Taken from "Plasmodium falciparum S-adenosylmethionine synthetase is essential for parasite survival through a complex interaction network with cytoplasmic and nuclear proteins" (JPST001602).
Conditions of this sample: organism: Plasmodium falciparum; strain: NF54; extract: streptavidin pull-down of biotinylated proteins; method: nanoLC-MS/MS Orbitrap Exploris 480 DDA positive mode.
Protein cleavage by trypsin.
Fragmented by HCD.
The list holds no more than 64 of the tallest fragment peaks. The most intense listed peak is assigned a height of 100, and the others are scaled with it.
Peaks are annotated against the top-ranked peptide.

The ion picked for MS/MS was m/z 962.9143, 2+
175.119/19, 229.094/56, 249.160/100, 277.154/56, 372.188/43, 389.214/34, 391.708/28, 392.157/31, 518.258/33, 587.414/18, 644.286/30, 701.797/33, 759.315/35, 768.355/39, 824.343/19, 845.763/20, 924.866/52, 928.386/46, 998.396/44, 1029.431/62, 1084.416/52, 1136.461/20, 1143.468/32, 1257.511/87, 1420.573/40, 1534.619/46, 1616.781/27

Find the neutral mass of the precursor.
(m/z − 1.00728) × 2 = 1923.814 Da.

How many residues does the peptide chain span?
Number of residues: 15.

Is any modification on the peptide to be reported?
Yes, it is modified: carbamidomethylation on C9.

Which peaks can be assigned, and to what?
249.160 = a2, 1257.511 = y10, 1029.431 = y8, 229.094 = int. NN, 277.154 = b2, 928.386 = y7, 1534.619 = y12, 372.188 = y3-NH3, 1420.573 = y11, 768.355 = y6, 759.315 = y12-NH3++, 389.214 = y3, 701.797 = y11-H2O++, 518.258 = y4, 1143.468 = y9, 392.157 = int. NNY

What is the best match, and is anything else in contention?
YLNNYNNTC[+57.0215]SYEQNK
Estimated confidence: 99%
Other possibilities: none found

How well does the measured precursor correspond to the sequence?
Theory gives m/z 962.9101; the error is then +4.3 ppm.